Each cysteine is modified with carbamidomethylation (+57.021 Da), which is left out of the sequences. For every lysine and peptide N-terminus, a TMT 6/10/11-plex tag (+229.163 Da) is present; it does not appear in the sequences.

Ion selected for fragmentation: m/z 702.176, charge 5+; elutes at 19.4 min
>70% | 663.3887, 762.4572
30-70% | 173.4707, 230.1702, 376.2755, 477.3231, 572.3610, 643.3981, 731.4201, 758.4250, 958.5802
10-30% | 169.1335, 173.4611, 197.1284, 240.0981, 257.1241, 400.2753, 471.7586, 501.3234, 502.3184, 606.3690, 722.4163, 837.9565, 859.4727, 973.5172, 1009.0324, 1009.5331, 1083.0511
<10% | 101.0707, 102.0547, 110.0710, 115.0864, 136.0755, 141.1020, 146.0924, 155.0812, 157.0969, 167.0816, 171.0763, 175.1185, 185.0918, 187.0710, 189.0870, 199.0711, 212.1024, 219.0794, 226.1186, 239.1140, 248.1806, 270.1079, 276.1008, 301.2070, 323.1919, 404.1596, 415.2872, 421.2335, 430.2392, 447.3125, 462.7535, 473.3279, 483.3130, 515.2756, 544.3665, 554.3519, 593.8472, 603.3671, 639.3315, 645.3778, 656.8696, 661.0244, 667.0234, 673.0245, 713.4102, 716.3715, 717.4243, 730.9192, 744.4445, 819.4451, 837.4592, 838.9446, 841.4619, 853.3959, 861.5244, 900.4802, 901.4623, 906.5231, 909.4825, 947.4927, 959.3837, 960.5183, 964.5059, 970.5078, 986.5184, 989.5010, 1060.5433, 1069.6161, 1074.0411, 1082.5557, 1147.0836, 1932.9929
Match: AVTAADTTSGKPN[Deamidated]GSQAM[Oxidation]QQQPVVGETK at M+1
Confidence in the match: very likely, 85%
Close rivals: none close
Modified residues: deamidation on N13 and oxidation on M18 | Formula: C139[13C]12H252N37[15N]3O52S | Cleavages seen: 21 of 27 | Protein match: Uncharacterized protein (CTHT_0011430, G0S0W0) | Location: 235-262 | Measured neutral mass: 3505.844 Da (M+1 peak) | Order not shown by the fragments: S9-K11, P12-N13, G14-S15
Assigned peaks: [(663.3887, "y4"), (762.4572, "y5"), (731.4201, "b11^2"), (758.4250, "b6"), (230.1702, "cleaved tag"), (958.5802, "y7"), (376.2755, "y1"), (572.3610, "b4"), (477.3231, "y2"), (643.3981, "b5"), (169.1335, "int PV-28"), (501.3234, "b3"), (606.3690, "y3"), (502.3184, "int SGK"), (1009.5331, "b17^2 isotope"), (973.5172, "b16^2"), (197.1284, "int PV"), (257.1241, "int QQ"), (1009.0324, "b17^2"), (859.4727, "b7"), (1083.0511, "b18^2 isotope"), (400.2753, "b2"), (722.4163, "b11-18^2"), (837.9565, "b13^2 isotope"), (645.3778, "y4-18"), (101.0707, "Q immonium"), (841.4619, "b7-18"), (837.4592, "b13^2"), (960.5183, "b8"), (226.1186, "int QP"), (415.2872, "int GK"), (187.0710, "int AD"), (323.1919, "y4-18^2"), (301.2070, "b1"), (744.4445, "y5-18"), (909.4825, "b15^2"), (483.3130, "b3-18"), (900.4802, "b15-18^2"), (964.5059, "b16-18^2"), (102.0547, "E immonium"), (603.3671, "int TSGK"), (276.1008, "int M[Oxidation]Q"), (1069.6161, "y8-17"), (473.3279, "a3"), (404.1596, "int M[Oxidation]QQ"), (544.3665, "a4"), (554.3519, "b4-18"), (861.5244, "y6"), (1074.0411, "b18-17^2"), (171.0763, "int TS-18"), (270.1079, "int PN[Deamidated]G"), (157.0969, "int VG"), (219.0794, "int AM[Oxidation]"), (1082.5557, "b18^2"), (189.0870, "int TS")]

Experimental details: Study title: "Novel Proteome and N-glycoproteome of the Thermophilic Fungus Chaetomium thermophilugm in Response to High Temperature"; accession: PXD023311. This one is from Thermochaetoides thermophila. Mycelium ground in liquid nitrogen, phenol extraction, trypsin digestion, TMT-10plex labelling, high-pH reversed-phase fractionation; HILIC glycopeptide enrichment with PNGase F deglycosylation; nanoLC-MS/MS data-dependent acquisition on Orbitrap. Recorded for this sample: strain: CGMCC 3.17990; material: mycelium; medium: CCM medium; time: 3 days growth; temperature: 30, 50 and 55 °C mixed in one TMT set; fraction: 1. Proteins were digested with trypsin. Measured on Q Exactive Plus (HCD).